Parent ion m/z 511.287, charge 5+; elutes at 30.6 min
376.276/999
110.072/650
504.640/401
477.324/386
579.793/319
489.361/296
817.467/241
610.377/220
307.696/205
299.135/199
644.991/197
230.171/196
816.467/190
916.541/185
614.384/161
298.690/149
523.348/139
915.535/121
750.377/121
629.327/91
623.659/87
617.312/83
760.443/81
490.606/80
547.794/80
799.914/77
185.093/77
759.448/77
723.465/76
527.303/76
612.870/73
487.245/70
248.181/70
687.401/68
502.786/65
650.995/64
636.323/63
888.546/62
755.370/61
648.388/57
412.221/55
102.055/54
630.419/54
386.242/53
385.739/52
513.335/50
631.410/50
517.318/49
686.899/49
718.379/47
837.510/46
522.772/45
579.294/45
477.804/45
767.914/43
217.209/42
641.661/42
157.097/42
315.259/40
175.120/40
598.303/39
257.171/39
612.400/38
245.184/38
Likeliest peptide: (tmt)-IM(ox)RPDDANVAGNVHGGTILK(tmt)
Confidence: firm
Other possibilities: none found
PTMs: a TMT 6/10/11-plex tag on the N-terminus, oxidation on M2 and a TMT 6/10/11-plex tag on K20; Monoisotopic mass: 2551.3946 Da; Matched intensity: 42%; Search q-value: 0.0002; Protein: Cytosolic acyl coenzyme A thioester hydrolase (Acot7, Q64559); Order not fixed by the main ion series: I1-D6, G11-N12
Labelled peaks: 376.276 is y1 | 110.072 is immonium H | 579.793 is b8++ | 489.361 is y2 | 230.171 is tag ion | 750.377 is b12++ | 629.327 is b9++ | 617.312 is b16+++ | 799.914 is b13++ | 527.303 is y14+++ | 612.870 is y10++ | 650.995 is b17+++ | 648.388 is y11++ | 522.772 is b7++ | 579.294 is b14+++ | 477.804 is y7++ | 315.259 is a1 | 598.303 is b15+++ | 245.184 is y2++
Another precursor seems to contribute: (tmt)-LSSLEGVHTK(tmt) [z=3] - 477.324 is y2 | 517.318 is b3 | 614.384 is y3 | 759.448 is b5 | 816.467 is b6 | 915.535 is b7

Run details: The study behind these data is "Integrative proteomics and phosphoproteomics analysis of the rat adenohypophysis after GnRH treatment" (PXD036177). The specimen is from Rattus norvegicus. Sample conditions: material: adenohypophysis; multiplexed conditions: negative control and GnRH (gonadorelin) treated. Proteins were cut into peptides with trypsin. The instrument in this experiment was Q Exactive HF; ions were fragmented by HCD.